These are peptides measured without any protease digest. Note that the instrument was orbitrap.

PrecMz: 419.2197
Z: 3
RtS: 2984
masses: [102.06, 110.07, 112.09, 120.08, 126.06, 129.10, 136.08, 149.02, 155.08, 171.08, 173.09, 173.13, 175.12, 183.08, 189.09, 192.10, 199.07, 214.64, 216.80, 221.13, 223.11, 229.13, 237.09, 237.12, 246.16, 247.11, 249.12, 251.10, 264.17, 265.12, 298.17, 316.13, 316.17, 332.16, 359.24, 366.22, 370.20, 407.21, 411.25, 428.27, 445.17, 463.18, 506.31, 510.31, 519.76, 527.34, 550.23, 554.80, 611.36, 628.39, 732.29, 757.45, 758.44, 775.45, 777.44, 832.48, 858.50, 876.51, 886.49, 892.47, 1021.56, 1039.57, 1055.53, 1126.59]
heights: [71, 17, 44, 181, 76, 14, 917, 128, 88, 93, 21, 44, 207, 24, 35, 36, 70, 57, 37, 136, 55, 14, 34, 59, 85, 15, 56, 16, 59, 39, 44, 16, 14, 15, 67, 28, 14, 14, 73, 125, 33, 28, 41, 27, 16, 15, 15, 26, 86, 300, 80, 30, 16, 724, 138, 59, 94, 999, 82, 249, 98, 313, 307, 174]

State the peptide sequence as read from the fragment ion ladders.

The precursor m/z of 419.2197 at charge 3+ translates to a neutral mass of 1254.637 Da.

Take water plus a proton (19.018) as the start and read the y series from the C-terminus:
y1 175.12: +156.10 = R
y3 428.27: +253.15 = a gap that fits P + R (order open)
y4 527.34: +99.07 = V
y5 628.39: +101.05 = T
y6 775.45: +147.06 = F
y7 876.51: +101.06 = T
y8 1039.57: +163.06 = Y
y9 1126.59: +87.02 = S
End of the y ladder to MH+: 129.05 = E

Sequence with mass gaps: ESYTFTV{253.15}R.

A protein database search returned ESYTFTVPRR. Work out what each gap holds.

The gap of 253.15 is PR, calculated 253.154.
The whole peptide comes to 1254.636 Da, against 1254.637 measured.

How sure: 0.99
Peak identities: 876.51 = y7, 136.08 = imm. Y, 775.45 = y6, 1039.57 = y8, 628.39 = y5, 175.12 = y1, 120.08 = imm. F, 1126.59 = y9, 221.13 = internal TF-CO, 428.27 = y3, 1021.56 = y8-H2O, 858.50 = y7-H2O, 611.36 = y5-NH3, 411.25 = y3-NH3, 102.06 = a1, 199.07 = b2-H2O, 237.12 = internal YT-CO, 264.17 = y4++, 214.64 = y3++, 249.12 = internal TF, 223.11 = internal SY-CO, 112.09 = imm. R-NH3, 265.12 = internal YT, 189.09 = a2, 757.45 = y6-H2O, 463.18 = b4-H2O, 510.31 = y4-NH3, 554.80 = y9-H2O++, 758.44 = y6-NH3, 251.10 = internal SY, 247.11 = internal YT-H2O, 527.34 = y4